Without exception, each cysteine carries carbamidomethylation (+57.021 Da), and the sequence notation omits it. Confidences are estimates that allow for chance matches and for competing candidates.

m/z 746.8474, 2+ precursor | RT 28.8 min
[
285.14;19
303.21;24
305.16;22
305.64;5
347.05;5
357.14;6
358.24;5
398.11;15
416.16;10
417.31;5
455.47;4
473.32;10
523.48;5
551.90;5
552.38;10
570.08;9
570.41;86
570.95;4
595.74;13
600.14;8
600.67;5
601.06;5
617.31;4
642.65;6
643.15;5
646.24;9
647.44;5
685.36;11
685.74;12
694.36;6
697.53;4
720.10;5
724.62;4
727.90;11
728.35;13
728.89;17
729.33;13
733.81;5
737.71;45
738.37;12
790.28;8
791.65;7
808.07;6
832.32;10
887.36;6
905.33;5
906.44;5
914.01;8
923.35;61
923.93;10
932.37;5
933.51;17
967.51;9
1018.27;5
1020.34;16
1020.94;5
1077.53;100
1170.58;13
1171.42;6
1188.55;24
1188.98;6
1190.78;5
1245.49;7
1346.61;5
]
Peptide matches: {"SNTIGSTM(+15.99)DPPAGTK": 0.99}
Monoisotopic mass: 1491.6875 Da; Precursor error: -4.9 ppm; Cleavages seen: 10 of 14; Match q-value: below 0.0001; From protein: Uncharacterized protein (AB1Y20_004177, A0AB34J760); Location: 211-225; Organism: Prymnesium parvum; Neutral mass: 1491.680 Da; Order not shown by the fragments: S1-N2, G5-S6, P10-A12
Peak identities: {"y(11)": 1077.53, "y(6)": 570.41, "b(9)": 923.35, "p-H2O²⁺": 737.71, "b(12)": 1188.55, "b(3)": 303.21, "y(3)": 305.16, "b(3)-H2O": 285.14, "y(9)": 933.51, "b(10) or y(10)": 1020.34, "b(4)-H2O": 398.11, "y(12)²⁺": 595.74, "b(12)-H2O": 1170.58, "y(7)": 685.36, "y(6)-H2O": 552.38, "y(5) or b(5)": 473.32, "b(4)": 416.16, "y(8)": 832.32, "y(13)²⁺": 646.24, "b(8)-H2O": 790.28, "b(13)": 1245.49, "b(9)-NH3": 906.44, "b(9)-H2O": 905.33, "b(14)": 1346.61, "y(12)": 1190.78}

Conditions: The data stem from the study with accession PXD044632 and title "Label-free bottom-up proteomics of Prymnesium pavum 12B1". The sample comes from Prymnesium parvum. The sample: strain: 12B1; material: lyophilized cell pellet; extract: tryptic peptides (urea/SDS lysate). The protein sample was treated with trypsin for digestion. Fragmentation was carried out by CID, with Orbitrap Fusion as the instrument. Fragment tolerance: 0.5 m/z.